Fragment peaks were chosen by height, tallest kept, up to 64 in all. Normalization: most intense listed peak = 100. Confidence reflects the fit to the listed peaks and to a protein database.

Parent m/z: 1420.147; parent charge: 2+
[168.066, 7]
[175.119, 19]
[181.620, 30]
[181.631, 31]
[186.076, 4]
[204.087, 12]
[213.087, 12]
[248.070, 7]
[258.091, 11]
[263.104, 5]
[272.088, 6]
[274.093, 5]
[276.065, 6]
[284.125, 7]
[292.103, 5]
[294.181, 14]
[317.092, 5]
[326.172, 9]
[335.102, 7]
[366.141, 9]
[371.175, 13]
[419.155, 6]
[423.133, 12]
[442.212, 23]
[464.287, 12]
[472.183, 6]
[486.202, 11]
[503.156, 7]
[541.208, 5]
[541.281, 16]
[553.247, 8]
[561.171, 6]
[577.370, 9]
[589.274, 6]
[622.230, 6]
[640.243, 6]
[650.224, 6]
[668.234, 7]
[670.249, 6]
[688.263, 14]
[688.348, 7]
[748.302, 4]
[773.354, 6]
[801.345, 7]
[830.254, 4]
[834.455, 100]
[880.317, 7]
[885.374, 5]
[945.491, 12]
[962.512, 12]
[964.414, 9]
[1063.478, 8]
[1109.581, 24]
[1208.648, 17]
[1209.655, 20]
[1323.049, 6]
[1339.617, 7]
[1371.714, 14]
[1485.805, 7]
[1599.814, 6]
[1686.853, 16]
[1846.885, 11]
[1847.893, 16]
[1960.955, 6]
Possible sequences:
1. FDC(+57.02)SSAPDIC(+57.02)SDLYVFQPC(+57.02)LAVFK [0.99]
Modified residues: carbamidomethylation on C3, carbamidomethylation on C10 and carbamidomethylation on C19; Molecular formula: C127H187N29O39S3; Calculated mass: 2838.2703 Da; Neutral mass: 2838.279 Da; Order not shown by the fragments: F1-D2, S4-A6, P7-D8, D12-L13, P18-C19, A21-V22, F23-K24
Matched peaks: b2 263.104; int. APD 284.125; y2 294.181; int. C(+57.02)SS-H2O 317.092; int. PDI 326.172; int. C(+57.02)SS 335.102; int. PC(+57.02)L 371.175; b3 423.133; int. PC(+57.02)LA 442.212; y4 464.287; int. PDIC(+57.02) 486.202; int. PC(+57.02)LAV 541.281; y5 577.370; a6 640.243; b6-H2O 650.224; b6 668.234; int. PDIC(+57.02)SD 688.263; int. PC(+57.02)LAVF 688.348; y7 834.455; b8 880.317; y8-NH3 945.491; y8 962.512; y9 1109.581; y10 1208.648; y10 M+1 1209.655; y11 1371.714; y13 1599.814; y14 1686.853; y15 1846.885; y15 M+1 1847.893

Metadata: Sample: Cricetulus griseus. The digesting enzyme was trypsin. Spectra from Orbitrap Eclipse, fragmentation method HCD.